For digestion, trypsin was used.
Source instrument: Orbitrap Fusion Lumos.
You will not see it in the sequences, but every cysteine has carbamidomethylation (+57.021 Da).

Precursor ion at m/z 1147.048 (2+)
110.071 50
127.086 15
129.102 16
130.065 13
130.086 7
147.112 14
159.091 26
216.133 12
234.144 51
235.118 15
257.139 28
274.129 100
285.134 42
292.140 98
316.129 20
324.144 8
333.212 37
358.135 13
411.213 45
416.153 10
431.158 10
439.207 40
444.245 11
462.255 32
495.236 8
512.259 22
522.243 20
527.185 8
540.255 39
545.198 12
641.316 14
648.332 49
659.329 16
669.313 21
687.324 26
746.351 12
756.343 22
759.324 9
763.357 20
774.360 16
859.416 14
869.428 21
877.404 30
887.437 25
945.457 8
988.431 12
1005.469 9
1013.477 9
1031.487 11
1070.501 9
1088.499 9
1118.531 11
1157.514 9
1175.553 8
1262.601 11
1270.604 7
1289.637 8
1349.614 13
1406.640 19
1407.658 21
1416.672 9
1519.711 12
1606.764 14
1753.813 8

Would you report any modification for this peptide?
No modification to report.

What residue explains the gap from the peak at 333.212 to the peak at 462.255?
Spacing 129.043 -> glutamate (E), residue mass 129.043.

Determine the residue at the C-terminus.
Lysine, written K.

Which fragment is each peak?
147.11 y1 +K | 234.14 y2 +S | 333.21 y3 +V | 462.26 y4 +E | 648.33 y5 +W | 763.36 y6 +D | 877.40 y7 +N | 1005.47 y8 +Q | 1118.53 y9 +L | 1262.60 y11 +GS | 1349.61 y12 +S | 1406.64 y13 +G | 1519.71 y14 +L | 1606.76 y15 +S | 1753.81 y16 +F | 292.14 b3 +GPH | 439.21 b4 +F | 540.26 b5 +T | 687.32 b6 +F | 774.36 b7 +S | 887.44 b8 +L | 1031.49 b10 +GS | 1088.50 b11 +G | 1175.55 b12 +S | 1416.67 b14 +LQ | 129.10 y1-H2O | 130.09 y1-NH3 | 216.13 y2-H2O | 444.25 y4-H2O | 988.43 y8-NH3 | 274.13 b3-H2O | 522.24 b5-H2O | 669.31 b6-H2O | 756.34 b7-H2O | 869.43 b8-H2O | 1013.48 b10-H2O | 1070.50 b11-H2O | 1157.51 b12-H2O | 1270.60 b13-H2O | 127.09 a2 | 411.21 a4 | 512.26 a5 | 659.33 a6 | 235.12 internal PH | 257.14 internal HF-CO | 285.13 internal HF | 316.13 internal WE | 358.14 internal QND | 416.15 internal NDW | 431.16 internal DWE | 545.20 internal NDWE | 110.07 imm. H | 159.09 imm. W

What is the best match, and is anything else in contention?
GPHFTFSLGSGSLQNDWEVSK
Estimated confidence: high

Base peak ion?
m/z 274.129 is b3-H2O: the first 3 residues (GPH), charge 1+ after loss of water.

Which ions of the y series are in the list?
y1, y2, y3, y4, y5, y6, y7, y8, y9, y11, y12, y13, y14, y15 and y16.